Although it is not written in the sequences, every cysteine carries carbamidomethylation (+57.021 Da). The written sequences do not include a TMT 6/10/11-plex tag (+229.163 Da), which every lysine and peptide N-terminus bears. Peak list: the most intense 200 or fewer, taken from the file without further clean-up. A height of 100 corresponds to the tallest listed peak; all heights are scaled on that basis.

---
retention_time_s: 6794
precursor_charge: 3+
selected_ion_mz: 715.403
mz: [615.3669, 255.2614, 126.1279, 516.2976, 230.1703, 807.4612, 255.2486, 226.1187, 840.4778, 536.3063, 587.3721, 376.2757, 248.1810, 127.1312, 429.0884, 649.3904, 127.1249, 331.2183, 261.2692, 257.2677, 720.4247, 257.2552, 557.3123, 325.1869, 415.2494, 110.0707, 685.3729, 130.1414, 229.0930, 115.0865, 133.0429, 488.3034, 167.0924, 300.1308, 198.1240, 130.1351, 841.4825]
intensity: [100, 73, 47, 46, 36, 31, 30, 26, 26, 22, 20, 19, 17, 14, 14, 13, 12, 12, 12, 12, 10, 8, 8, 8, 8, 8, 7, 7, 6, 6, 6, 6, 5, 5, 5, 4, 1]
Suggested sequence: GQTVPQVNNAVSALCK (99%)
PTMs: only the fixed ones | Calculated mass: 2143.1825 Da | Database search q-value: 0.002
Labelled peaks: 126.1279 is reporter ion | 127.1249 is reporter ion | 127.1312 is reporter ion | 130.1351 is reporter ion | 130.1414 is reporter ion | 133.0429 is immonium C(cam) | 198.1240 is int. PQ-CO | 226.1187 is int. PQ | 229.0930 is int. NN | 230.1703 is tag ion | 300.1308 is int. NNA | 325.1869 is int. VPQ | 376.2757 is y1 | 415.2494 is b2 | 488.3034 is a3 | 516.2976 is b3 | 536.3063 is y2 | 587.3721 is a4 | 615.3669 is b4 | 649.3904 is y3 | 720.4247 is y4 | 807.4612 is y5 | 840.4778 is b6 | 841.4825 is b6 M+1

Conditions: The sample comes from Cyprinodon variegatus. Sample details: run type: fraction series; material: liver; sex: male; TMT mix: 5 ethinyl estradiol 100 ng/L pools and 5 solvent control (DMSO) pools; time: 7 days exposure. Digestion was done with trypsin. Mass spectrometer: LTQ Orbitrap Elite.